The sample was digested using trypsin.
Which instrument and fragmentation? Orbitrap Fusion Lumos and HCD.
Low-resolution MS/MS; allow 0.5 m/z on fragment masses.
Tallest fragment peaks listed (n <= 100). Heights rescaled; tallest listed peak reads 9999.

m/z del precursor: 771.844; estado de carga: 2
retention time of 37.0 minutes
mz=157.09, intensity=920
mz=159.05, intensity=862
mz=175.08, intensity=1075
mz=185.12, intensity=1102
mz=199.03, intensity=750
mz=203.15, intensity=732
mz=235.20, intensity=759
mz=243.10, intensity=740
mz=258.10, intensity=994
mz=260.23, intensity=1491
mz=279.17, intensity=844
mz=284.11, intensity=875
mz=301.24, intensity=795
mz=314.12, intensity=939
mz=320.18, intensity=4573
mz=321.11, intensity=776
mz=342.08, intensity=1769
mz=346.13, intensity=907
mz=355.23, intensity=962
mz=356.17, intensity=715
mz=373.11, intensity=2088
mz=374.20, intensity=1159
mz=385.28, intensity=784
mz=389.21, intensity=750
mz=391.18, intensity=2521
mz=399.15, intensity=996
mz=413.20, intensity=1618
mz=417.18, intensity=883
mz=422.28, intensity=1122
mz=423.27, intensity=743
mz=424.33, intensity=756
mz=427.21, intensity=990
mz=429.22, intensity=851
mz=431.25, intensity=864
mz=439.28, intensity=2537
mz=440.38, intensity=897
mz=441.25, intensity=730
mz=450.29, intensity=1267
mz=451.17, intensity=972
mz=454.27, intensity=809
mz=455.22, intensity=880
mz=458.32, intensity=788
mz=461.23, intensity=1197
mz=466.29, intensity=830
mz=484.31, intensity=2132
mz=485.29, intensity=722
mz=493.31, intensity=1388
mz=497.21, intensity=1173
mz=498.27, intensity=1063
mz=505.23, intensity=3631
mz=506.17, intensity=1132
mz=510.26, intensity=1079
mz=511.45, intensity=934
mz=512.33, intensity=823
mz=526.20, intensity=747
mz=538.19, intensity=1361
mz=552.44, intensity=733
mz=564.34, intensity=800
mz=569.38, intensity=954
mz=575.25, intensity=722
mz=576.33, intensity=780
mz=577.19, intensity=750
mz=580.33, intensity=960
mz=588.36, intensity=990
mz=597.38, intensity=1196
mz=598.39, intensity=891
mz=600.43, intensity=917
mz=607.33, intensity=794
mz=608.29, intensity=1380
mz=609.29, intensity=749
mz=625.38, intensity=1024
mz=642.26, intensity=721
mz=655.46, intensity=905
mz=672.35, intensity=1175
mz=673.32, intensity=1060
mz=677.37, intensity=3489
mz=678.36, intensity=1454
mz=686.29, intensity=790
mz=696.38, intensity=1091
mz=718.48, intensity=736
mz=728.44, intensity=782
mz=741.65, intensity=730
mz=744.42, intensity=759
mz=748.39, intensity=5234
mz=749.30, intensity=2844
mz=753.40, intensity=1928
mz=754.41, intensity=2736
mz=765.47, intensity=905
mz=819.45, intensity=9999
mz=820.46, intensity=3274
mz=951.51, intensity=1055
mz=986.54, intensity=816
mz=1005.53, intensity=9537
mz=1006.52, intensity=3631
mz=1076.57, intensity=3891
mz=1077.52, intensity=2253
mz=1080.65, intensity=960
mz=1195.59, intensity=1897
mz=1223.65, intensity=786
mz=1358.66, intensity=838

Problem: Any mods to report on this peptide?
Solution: The answer is no.

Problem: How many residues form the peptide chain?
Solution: Peptide length = 14 residues.

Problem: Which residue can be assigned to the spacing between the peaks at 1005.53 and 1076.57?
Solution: Measured gap 71.04 versus residue mass 71.04: a match to alanine (A).

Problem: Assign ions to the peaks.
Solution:
157.09,y1-H2O
159.05,immonium W
175.08,y1
320.18,b3
439.28,a4
505.23,y4
506.17,y4 M+1
510.26,a5
538.19,b5
677.37,y6
678.36,y6 M+1
696.38,a6
748.39,y7
749.30,y7 M+1
819.45,y8
820.46,y8 M+1
1005.53,y9
1006.52,y9 M+1
1076.57,y10
1077.52,y10 M+1
1223.65,y11

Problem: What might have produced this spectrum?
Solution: FGDFAWAAGDMQAR - firm